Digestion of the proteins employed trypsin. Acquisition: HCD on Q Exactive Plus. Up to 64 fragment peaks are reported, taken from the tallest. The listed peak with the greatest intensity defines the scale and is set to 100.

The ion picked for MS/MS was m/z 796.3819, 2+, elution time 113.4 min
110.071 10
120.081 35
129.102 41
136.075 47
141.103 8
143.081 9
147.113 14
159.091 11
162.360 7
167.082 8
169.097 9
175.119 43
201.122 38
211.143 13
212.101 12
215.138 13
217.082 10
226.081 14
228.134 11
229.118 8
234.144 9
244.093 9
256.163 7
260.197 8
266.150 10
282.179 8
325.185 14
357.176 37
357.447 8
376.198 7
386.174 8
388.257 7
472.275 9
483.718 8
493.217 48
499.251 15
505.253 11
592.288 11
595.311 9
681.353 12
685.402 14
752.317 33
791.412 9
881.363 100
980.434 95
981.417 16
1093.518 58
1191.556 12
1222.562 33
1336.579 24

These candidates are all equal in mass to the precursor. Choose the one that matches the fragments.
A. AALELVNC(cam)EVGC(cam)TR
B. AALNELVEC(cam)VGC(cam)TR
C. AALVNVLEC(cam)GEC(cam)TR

Choice B, AALNELVEC(cam)VGC(cam)TR. Totals of matched b and y ions: 7 for A, 12 for B and 4 for C.

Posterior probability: 99%
Annotated peaks: 143.081 -> b2, 175.119 -> y1, 201.122 -> int(VE-28), 226.081 -> int(NE-18), 228.134 -> int(LN), 229.118 -> int(VE), 244.093 -> int(NE), 256.163 -> b3, 357.176 -> int(LNE), 493.217 -> y4, 499.251 -> b5, 592.288 -> y5, 595.311 -> b6-17, 752.317 -> y6, 881.363 -> y7, 980.434 -> y8, 1093.518 -> y9, 1222.562 -> y10, 1336.579 -> y11